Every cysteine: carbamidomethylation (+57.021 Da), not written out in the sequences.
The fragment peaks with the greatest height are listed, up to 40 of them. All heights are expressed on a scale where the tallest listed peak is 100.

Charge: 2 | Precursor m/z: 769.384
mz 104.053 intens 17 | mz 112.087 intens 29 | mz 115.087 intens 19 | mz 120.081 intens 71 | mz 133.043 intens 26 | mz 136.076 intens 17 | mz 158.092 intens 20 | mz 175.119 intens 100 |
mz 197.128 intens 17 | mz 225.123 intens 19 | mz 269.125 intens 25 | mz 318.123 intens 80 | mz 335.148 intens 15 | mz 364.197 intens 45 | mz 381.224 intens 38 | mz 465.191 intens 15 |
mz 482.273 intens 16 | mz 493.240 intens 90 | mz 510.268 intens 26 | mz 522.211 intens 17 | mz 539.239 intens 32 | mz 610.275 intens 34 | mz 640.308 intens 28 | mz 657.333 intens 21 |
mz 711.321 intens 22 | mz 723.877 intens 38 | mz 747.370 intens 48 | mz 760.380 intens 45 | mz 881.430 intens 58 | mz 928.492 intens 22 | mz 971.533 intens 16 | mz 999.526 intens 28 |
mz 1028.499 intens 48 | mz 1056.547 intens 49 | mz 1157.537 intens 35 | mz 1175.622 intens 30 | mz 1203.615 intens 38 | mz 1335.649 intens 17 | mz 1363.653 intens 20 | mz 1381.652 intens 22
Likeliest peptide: (pyro)-QLREFLGTAGFCR
Reliability: secure
Also possible: none
Modifications: cyclisation to pyroglutamate on the N-terminus
Chemical formula: C68H104N20O19S
Theoretical neutral mass: 1536.7507 Da
Explained intensity: 86%
Observed mass: 1536.753 Da
Residues whose order the peaks leave open: Q1-L2, L6-G7
Fragment matches:
175.12 y1
493.24 b4-NH3
318.12 y2-NH3
120.08 imm F
881.43 y8
1056.55 b10
1028.50 y9
760.38 p-H2O(2+)
364.20 b3-NH3
1203.62 b11
381.22 b3
1157.54 y10
610.28 y5
539.24 y4
1175.62 a11
112.09 imm R-NH3
640.31 b5-NH3
999.53 b9
510.27 b4
133.04 imm C(cam)
711.32 y6
928.49 b8
657.33 b5
158.09 y1-NH3
1363.65 b12
225.12 b2
197.13 a2
1335.65 a12
522.21 y4-NH3
482.27 a4
971.53 a9
335.15 y2
465.19 y3-NH3

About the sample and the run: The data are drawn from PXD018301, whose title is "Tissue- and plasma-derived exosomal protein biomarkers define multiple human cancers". Species in the dataset: Homo sapiens and Mus musculus. The sample: strain: AsPC-1 (pancreatic cancer cell line); material: exosomes from cell culture supernatant; extract: sequential ultracentrifugation, tryptic digest. Cleaved with trypsin. MS/MS fragmentation: HCD.